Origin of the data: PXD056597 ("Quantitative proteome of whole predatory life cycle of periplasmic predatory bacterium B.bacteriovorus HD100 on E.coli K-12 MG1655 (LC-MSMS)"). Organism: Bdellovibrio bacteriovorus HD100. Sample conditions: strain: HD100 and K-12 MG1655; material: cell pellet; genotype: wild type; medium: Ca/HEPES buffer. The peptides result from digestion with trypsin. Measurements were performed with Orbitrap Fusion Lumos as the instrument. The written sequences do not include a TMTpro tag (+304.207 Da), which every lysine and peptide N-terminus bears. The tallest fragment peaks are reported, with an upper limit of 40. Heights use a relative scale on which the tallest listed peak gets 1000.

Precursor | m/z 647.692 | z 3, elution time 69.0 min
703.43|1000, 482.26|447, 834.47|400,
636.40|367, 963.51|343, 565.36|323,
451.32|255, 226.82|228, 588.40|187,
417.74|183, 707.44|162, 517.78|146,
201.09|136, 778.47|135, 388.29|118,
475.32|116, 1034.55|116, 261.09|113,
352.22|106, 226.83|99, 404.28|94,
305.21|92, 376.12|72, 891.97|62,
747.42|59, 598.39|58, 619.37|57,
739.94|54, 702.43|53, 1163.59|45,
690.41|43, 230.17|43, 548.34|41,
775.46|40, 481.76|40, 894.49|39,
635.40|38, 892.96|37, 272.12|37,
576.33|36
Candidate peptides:
1. VALDMEAEAAANK, 99%
Molecular formula: C71[13C]14H143N17[15N]4O27S
Theoretical neutral mass: 1940.0534 Da
Bonds covered: 12 of 12
Protein's organism: Bdellovibrio bacteriovorus
Neutral mass: 1940.054 Da
Labelled peaks: 201.09 -> internal EA, 261.09 -> internal ME, 272.12 -> internal AEA, 305.21 -> whole tag, 376.12 -> internal DME, 404.28 -> b1, 451.32 -> y1, 475.32 -> b2, 548.34 -> y2-NH3, 565.36 -> y2, 588.40 -> b3, 619.37 -> y3-NH3, 636.40 -> y3, 690.41 -> y4-NH3, 703.43 -> b4, 707.44 -> y4, 778.47 -> y5, 834.47 -> b5, 963.51 -> b6, 1034.55 -> b7, 1163.59 -> b8